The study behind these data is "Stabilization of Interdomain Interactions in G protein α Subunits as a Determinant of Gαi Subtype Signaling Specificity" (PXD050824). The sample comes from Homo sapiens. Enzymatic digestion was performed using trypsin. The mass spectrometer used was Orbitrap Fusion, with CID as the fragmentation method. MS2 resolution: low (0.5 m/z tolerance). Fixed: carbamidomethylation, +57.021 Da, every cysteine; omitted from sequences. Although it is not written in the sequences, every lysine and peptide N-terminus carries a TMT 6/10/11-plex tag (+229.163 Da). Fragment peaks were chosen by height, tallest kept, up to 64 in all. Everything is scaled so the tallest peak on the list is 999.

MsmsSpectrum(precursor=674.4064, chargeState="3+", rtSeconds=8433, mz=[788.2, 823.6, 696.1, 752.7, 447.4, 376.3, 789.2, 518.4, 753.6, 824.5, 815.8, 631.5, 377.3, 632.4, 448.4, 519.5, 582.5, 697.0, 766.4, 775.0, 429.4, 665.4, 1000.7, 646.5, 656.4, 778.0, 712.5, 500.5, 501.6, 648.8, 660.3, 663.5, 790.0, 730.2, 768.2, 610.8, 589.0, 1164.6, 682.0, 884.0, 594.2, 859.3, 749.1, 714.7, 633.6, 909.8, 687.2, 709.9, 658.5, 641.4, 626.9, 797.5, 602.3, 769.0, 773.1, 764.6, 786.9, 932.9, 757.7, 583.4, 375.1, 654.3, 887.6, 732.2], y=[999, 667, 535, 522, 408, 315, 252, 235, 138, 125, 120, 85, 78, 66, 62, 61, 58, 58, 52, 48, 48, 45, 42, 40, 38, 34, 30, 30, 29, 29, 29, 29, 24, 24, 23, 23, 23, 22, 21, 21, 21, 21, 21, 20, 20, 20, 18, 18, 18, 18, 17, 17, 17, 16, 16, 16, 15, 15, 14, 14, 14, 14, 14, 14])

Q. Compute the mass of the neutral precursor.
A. First m/z − 1.00728, then × 3: 2020.197 Da.

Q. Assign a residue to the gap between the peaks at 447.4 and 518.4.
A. A residue mass of 71.0, that of alanine (A), matches the observed gap of 71.0.

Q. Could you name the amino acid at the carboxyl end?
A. Lysine, written K.

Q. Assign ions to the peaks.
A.
  376.3 y1+
  447.4 y2+
  518.4 y3+
  631.5 y4+
  1000.7 b7+
  582.5 b8++
  646.5 b9++
  696.1 b10++
  752.7 b11++
  788.2 b12++
  823.6 b13++
  429.4 y2-H2O+
  712.5 y5-H2O+
  377.3 y1+ 13C
  448.4 y2+ 13C
  519.5 y3+ 13C

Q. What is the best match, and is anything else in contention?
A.
1. IQVTTDLYQVLAAK [firm, 99%]

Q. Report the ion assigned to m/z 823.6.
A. The m/z 823.6 peak is b13++, meaning the first 13 residues (IQVTTDLYQVLAA), charge 2+.

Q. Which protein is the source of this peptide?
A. Adenylate cyclase type 6 (ADCY6, O43306), residues 1126 to 1139.

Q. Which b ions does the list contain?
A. b7, b8, b9, b10, b11, b12 and b13.

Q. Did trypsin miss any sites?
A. No missed cleavages.